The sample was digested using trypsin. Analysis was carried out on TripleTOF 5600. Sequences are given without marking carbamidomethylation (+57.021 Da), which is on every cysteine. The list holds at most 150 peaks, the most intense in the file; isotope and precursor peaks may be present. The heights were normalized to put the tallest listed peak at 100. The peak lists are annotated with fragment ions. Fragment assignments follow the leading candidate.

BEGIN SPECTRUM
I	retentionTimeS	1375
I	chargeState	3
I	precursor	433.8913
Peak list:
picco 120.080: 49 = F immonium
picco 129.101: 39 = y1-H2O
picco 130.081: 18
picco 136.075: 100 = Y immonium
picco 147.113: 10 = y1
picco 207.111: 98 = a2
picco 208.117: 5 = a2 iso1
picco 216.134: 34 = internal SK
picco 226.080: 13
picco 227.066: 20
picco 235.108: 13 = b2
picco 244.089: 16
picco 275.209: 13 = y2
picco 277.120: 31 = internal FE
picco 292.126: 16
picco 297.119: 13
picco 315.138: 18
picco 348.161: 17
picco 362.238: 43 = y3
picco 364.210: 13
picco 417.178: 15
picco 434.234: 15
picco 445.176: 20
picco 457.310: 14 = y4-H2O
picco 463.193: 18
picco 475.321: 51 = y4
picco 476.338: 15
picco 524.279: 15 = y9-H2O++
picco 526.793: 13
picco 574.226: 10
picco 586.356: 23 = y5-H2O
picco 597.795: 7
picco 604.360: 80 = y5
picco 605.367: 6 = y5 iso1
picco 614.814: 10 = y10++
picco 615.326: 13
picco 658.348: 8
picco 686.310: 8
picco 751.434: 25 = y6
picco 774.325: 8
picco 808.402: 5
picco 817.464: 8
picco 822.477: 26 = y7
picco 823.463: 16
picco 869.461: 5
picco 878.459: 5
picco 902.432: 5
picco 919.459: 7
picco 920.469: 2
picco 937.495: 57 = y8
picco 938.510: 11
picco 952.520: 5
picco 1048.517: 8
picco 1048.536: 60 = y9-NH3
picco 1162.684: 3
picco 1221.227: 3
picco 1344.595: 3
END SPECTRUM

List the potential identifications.
AYQDAFEISKK (very strong, 99%)

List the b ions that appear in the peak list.
b2.

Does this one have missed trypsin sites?
Yes, 1: after K10.